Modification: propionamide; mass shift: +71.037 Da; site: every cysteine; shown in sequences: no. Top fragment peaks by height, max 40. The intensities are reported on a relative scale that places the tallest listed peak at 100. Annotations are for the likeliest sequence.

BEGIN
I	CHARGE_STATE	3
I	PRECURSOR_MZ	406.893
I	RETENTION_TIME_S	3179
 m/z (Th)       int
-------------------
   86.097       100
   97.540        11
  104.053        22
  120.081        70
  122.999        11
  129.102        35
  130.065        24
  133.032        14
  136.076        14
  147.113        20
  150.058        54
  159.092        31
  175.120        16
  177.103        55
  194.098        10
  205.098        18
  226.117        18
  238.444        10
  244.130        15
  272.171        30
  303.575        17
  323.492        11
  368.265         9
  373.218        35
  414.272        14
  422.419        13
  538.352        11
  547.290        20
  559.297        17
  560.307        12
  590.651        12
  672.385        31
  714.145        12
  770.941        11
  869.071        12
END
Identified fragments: y1 +R (175.120), y2 +P (272.171), y3 +T (373.218), y4 +W (559.297), y5 +L (672.385), b2 +GF (205.098), b5 +DKV (547.290), a2 (177.103), internal DK (244.130), immonium L/I (86.097), immonium F (120.081), immonium W (159.092)
Candidate peptides:
- GFDKVLWTPR - near certain
Modifications: none
Share of listed intensity explained: 54%
Bond coverage: 6 of 9
Protein match: Galactose mutarotase (GALM, Q5EA79)
Position in protein: 112-121

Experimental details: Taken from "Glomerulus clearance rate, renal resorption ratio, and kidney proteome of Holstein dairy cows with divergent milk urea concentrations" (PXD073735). Sample species: Bos taurus. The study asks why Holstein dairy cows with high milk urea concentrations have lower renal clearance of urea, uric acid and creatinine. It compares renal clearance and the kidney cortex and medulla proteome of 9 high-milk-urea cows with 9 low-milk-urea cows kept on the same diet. Sample conditions: strain: German Holstein; material: kidney cortex and medulla; medium: total mixed ration, 15% crude protein. Digestion enzyme: trypsin. The instrument in this experiment was Q Exactive HF.